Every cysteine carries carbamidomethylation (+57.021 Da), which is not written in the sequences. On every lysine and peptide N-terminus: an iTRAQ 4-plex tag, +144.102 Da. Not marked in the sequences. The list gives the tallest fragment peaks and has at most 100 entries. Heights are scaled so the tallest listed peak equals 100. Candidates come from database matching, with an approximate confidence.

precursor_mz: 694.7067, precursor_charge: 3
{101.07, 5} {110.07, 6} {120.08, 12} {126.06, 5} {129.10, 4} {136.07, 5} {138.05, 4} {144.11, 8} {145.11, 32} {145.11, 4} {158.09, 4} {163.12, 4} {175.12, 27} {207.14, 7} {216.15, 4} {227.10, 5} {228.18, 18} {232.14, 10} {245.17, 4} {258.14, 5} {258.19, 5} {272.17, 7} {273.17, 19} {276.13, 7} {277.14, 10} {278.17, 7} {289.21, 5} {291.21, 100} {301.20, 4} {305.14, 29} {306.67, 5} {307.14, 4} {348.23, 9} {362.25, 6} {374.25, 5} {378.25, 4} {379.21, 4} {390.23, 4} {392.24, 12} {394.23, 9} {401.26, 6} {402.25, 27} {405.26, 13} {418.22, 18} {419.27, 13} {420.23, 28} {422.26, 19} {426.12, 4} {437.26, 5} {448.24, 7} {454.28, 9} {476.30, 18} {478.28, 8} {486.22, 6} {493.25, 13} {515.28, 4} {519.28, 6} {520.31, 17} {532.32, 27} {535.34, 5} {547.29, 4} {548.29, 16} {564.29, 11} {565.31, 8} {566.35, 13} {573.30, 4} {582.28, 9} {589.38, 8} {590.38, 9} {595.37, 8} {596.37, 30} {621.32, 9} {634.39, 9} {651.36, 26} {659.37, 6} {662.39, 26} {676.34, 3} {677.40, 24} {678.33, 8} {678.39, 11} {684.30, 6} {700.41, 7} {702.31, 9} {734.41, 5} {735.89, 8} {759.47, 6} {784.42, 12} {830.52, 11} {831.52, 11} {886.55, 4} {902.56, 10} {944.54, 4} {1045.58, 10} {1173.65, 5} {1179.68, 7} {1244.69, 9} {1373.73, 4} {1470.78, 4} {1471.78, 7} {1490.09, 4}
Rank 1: CLPPPEAQTGQSQKPR
Confidence in the match: 99%
Molecular formula: C83[13C]6H148N26[15N]2O27S; Precursor error: +2.5 ppm; Matched intensity: 19%; Bonds covered: 12 of 15; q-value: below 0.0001; Protein: Heat shock protein beta-9 (Hspb9, Q9DAM3); Location: 137-152; Organism: Mus musculus; Observed mass: 2081.098 Da; Order taken from the database: G10-Q11, S12-K14
Ion assignments: imm(Q) = 101.07, intact tag = 145.11, y1-NH3+ = 158.09, y1+ = 175.12, y2+ = 272.17, a1+ = 277.14, b1+ = 305.14, a2+ = 390.23, b2+ = 418.22, b3+ = 515.28, y12++ = 735.89, y5+ = 759.47, y13++ = 784.42, y7+ = 944.54, y8+ = 1045.58, y9+ = 1173.65, y10+ = 1244.69, y11+ = 1373.73, y12+ = 1470.78

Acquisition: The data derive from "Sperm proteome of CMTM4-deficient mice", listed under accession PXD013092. In terms of species, the sample is from Mus musculus. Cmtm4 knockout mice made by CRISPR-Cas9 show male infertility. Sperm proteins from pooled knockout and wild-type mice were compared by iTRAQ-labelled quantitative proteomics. Sample conditions: material: sperm; itraq mix: Cmtm4 knockout and wild type. Digestion: trypsin. The mass spectrometer was Q Exactive.